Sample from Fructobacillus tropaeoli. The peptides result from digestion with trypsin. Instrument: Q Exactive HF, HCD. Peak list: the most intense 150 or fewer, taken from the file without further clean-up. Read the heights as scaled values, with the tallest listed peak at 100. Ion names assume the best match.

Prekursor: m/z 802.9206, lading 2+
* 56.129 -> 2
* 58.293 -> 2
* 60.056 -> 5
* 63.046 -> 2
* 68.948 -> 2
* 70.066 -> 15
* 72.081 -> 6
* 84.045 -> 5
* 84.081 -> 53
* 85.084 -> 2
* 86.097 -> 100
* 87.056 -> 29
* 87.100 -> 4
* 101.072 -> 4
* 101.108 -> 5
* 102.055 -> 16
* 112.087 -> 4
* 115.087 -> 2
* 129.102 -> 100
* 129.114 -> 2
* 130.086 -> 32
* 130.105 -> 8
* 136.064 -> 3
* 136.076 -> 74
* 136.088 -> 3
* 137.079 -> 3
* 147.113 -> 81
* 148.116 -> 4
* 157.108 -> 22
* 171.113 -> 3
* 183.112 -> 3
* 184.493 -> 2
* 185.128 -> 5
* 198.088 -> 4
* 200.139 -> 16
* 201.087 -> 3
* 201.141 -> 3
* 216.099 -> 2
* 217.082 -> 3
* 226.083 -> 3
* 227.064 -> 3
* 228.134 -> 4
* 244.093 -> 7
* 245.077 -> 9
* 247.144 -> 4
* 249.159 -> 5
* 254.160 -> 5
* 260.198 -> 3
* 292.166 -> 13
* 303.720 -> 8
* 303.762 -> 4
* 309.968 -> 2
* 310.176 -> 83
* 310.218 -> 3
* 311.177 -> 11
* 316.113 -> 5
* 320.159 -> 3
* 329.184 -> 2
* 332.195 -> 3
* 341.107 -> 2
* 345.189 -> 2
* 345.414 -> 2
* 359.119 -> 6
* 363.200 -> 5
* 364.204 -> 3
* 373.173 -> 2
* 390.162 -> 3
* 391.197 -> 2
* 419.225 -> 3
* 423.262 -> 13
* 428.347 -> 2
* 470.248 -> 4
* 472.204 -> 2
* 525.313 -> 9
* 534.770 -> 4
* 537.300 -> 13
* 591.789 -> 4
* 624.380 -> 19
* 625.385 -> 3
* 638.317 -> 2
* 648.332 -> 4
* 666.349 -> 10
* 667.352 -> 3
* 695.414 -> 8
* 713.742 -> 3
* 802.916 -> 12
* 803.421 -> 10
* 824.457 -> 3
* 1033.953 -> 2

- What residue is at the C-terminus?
  Lysine, symbol K.

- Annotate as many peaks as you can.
  immonium P (70.066) | immonium V (72.081) | immonium E-H2O (84.045) | immonium K-NH3 (84.081) | immonium K-NH3 isotope (85.084) | immonium L/I (86.097) | immonium N (87.056) | immonium L/I isotope (87.100) | immonium K (101.108) | immonium E (102.055) | immonium R-NH3 (112.087) | y1-H2O (129.102) | a1 (129.114) | y1-NH3 (130.086) | y1-H2O isotope (130.105) | immonium Y (136.076) | immonium Y isotope (137.079) | y1 (147.113) | y1 isotope (148.116) | int. VA (171.113) | int. NL-CO (200.139) | int. AE (201.087) | int. NL-CO isotope (201.141) | int. EN-CO (216.099) | int. ED-CO (217.082) | int. EN-H2O (226.083) | int. ED-H2O (227.064) | int. NL (228.134) | int. EN (244.093) | int. ED (245.077) | b2 (254.160) | y2-H2O (292.166) | y2 (310.176) | y2 isotope (311.177) | int. AED (316.113) | int. DEN-H2O (341.107) | int. DEN (359.119) | int. NLY (391.197) | y3 (423.262) | b9 2+ (470.248) | int. DENL (472.204) | b5 (525.313) | b10 2+ (534.770) | y4 (537.300) | b11 2+ (591.789) | b6 (624.380) | b6 isotope (625.385) | b12 2+ (648.332) | y5 (666.349) | y5 isotope (667.352) | b7 (695.414) | prec 2+ (802.916) | prec 2+ isotope (803.421) | b8 (824.457)

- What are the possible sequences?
  RPATVVAEDENLYK - very strong

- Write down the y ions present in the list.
  y1, y2, y3, y4 and y5.

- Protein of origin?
  Thymidine kinase (tdk, A0ABM9MTZ6), residues 57 to 70.